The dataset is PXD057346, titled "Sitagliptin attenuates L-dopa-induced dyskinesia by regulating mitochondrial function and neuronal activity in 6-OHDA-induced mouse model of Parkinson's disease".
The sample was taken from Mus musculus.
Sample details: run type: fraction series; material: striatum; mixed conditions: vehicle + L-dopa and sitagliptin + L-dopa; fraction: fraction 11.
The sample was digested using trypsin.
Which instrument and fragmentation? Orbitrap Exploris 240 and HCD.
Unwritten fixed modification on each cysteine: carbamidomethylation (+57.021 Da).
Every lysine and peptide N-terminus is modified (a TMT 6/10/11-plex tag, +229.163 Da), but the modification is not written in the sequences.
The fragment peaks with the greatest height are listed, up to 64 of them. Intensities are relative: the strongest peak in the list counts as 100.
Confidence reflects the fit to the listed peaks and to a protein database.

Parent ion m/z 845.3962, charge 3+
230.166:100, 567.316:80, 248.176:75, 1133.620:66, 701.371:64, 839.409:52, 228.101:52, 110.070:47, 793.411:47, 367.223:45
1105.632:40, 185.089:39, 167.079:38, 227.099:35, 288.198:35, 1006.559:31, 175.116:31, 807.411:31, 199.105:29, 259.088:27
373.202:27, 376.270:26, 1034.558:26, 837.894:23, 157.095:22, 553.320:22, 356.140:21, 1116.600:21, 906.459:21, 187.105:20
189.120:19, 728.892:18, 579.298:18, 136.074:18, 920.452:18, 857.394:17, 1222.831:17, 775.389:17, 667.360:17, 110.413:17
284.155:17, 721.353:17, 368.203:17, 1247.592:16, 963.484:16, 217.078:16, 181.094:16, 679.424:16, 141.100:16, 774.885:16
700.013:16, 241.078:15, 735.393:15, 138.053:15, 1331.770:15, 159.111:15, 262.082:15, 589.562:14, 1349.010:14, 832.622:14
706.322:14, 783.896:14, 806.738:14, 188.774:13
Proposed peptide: HPDRWIVPGGGM(+15.99)EPEEEPSVA (confidence 0.90)
Modified residues: oxidation on M12 | Formula: C108[13C]4H169N28[15N]O36S | Theoretical neutral mass: 2533.2110 Da | Explained intensity: 43% | Cleavages seen: 10 of 20 | Precursor neutral mass: 2533.167 Da | Residues the ladder does not order: P2-D3, W5-I6, P8-G11, P14-E17, P18-S19, V20-A21
Fragment assignments: Imm-H (110.070) | y2 (189.120) | tag ion (230.166) | int. GGM(+15.99) (262.082) | int. PSV (284.155) | int. EPE (356.140) | b1 (367.223) | b4²⁺ (368.203) | y4 (373.202) | b7²⁺ (567.316) | b3 (579.298) | b11²⁺ (701.371) | b4 (735.393) | b12²⁺ (774.885) | b12²⁺+i (775.389) | b13²⁺ (839.409) | a6 (1006.559) | b6 (1034.558) | a7 (1105.632) | b7-NH3 (1116.600) | b7 (1133.620)